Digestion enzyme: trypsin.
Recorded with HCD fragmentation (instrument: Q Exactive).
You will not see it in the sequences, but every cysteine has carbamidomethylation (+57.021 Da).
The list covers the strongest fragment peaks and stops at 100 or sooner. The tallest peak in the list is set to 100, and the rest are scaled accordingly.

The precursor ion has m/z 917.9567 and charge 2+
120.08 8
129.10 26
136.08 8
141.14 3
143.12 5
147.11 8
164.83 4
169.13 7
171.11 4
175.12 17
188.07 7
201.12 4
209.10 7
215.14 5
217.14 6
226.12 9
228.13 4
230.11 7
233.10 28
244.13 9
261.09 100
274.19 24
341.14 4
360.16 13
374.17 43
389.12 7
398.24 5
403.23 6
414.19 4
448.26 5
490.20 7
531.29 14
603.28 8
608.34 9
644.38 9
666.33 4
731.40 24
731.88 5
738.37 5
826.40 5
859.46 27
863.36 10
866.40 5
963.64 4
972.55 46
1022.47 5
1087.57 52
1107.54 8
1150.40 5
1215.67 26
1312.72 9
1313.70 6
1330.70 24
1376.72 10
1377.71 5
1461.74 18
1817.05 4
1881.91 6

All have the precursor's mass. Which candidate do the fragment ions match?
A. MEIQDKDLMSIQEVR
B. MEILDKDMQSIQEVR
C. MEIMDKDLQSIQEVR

C (MEIMDKDLQSIQEVR).

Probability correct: 0.99
Fragment matches:
- y1, 175.12
- y2, 274.19
- y3, 403.23
- y4, 531.29
- y5, 644.38
- y6, 731.40
- y7, 859.46
- y8, 972.55
- y9, 1087.57
- y10, 1215.67
- y10^2+, 608.34
- y11, 1330.70
- y12, 1461.74
- b2, 261.09
- b3, 374.17
- b7, 863.36
- a2, 233.10
- int SI, 201.12
- int DK, 244.13
- int IMD, 360.16
- int MDKD, 490.20